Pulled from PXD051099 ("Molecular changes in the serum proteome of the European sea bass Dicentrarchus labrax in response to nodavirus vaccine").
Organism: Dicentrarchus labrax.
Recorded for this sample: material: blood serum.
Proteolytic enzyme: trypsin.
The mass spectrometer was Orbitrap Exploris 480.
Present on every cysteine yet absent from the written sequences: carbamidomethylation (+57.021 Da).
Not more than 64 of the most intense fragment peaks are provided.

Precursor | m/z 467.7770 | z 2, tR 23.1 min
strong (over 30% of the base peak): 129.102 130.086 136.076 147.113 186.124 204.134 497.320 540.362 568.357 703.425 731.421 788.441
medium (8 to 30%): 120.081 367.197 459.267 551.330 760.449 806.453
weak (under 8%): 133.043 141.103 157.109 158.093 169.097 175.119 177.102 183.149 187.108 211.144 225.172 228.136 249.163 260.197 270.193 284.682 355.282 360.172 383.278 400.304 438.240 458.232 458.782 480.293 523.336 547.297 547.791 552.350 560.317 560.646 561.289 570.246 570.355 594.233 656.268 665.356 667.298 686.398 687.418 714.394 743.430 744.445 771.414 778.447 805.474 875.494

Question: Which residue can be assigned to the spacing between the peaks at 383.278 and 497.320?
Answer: The match is asparagine (N): gap 114.042, residue mass 114.043.

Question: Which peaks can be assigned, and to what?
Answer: 147.113: y1; 204.134: y2; 367.197: y3; 665.356: y6; 778.447: y7; 270.193: b2; 383.278: b3; 497.320: b4; 249.163: b4++; 568.357: b5; 284.682: b5++; 731.421: b6; 788.441: b7; 129.102: y1-H2O; 130.086: y1-NH3; 186.124: y2-H2O; 187.108: y2-NH3; 480.293: b4-NH3; 551.330: b5-NH3; 714.394: b6-NH3; 771.414: b7-NH3; 355.282: a3; 540.362: a5; 703.425: a6; 760.449: a7; 459.267: p-NH3++; 228.136: internal-LN; 136.076: immonium Y

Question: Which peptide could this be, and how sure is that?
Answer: RLLNAYGK
Est. probability: 99%
Alternative assignments: -

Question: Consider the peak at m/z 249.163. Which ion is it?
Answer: The annotation at m/z 249.163 is b4++, which stands for the first 4 residues (RLLN), charge 2+.

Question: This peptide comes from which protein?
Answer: Apolipoprotein A-II (apoa2, A0A8P4KSP4), residues 43 to 50.

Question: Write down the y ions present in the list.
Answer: y1, y2, y3, y6 and y7.

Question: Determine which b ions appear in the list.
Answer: b2, b3, b4, b5, b6 and b7.